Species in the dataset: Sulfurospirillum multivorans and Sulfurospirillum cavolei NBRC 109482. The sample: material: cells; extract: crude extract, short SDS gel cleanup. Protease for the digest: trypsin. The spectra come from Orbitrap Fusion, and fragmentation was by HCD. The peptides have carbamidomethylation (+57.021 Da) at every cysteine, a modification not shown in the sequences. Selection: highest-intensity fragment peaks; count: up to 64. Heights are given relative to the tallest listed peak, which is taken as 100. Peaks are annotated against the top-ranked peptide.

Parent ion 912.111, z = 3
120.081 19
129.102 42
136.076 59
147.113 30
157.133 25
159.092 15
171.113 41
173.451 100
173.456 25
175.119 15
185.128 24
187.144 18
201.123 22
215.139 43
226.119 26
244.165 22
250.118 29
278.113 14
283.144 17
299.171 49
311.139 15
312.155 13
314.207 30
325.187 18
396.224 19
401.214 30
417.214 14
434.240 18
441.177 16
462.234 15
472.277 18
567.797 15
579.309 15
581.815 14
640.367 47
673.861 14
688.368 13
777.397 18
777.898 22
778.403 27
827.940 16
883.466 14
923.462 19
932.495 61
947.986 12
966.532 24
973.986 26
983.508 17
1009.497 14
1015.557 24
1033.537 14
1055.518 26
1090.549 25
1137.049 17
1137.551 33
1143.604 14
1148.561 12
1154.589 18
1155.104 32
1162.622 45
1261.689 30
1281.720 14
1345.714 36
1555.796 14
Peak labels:
immonium Y: 136.076
b_3: 299.171
y_1-H2O: 129.102
y_12: 1345.714
y_19²⁺ M+1: 1137.551
y_1: 147.113
y_17²⁺: 973.986
y_18²⁺: 1055.518
a_2: 157.133
b_2: 185.128
y_16²⁺: 923.462
a_4: 434.240
y_19²⁺: 1137.049
int(NYY): 441.177
immonium W: 159.092
b_4: 462.234
y_12-CH4SO: 1281.720
Proposed peptides:
#1 LANYYYTGWQEPASEIQM[Oxidation]LANKK, fairly high
Molecular formula: C124H184N30O38S
Bond coverage: 8 of 22
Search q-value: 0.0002
Species: Sulfurospirillum multivorans
Measured neutral mass: 2733.311 Da